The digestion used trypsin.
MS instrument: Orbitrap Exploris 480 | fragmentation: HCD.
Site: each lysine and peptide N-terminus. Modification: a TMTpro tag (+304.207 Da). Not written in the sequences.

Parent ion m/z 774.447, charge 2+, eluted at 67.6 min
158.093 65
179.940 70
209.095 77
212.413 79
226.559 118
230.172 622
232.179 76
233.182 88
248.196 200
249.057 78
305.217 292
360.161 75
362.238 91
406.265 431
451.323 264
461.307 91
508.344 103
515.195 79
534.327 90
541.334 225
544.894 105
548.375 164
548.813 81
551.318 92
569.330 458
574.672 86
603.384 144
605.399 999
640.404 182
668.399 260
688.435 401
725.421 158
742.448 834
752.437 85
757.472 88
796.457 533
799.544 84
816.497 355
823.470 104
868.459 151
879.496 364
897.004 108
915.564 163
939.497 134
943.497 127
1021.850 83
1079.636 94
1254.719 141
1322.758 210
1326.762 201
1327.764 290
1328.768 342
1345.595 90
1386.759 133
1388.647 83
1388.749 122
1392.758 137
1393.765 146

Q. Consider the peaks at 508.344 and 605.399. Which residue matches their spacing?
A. The gap is 97.055, which matches proline (P), residue mass 97.053.

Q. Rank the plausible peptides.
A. TYVGAM[Oxidation]PGK (secure, 99%)

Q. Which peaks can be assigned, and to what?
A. 305.217: intact tag, 406.265: b1, 451.323: y1, 508.344: y2, 541.334: a2, 551.318: b2-H2O, 569.330: b2, 605.399: y3, 640.404: a3, 668.399: b3, 688.435: y4-CH4SO, 725.421: b4, 742.448: parent-CH4SO^2, 752.437: y4, 796.457: b5, 816.497: y6-CH4SO, 823.470: y5, 879.496: b6-CH4SO, 915.564: y7-CH4SO, 943.497: b6

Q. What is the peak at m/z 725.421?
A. The peak at m/z 725.421 belongs to b4, i.e. the first 4 residues (TYVG), charge 1+.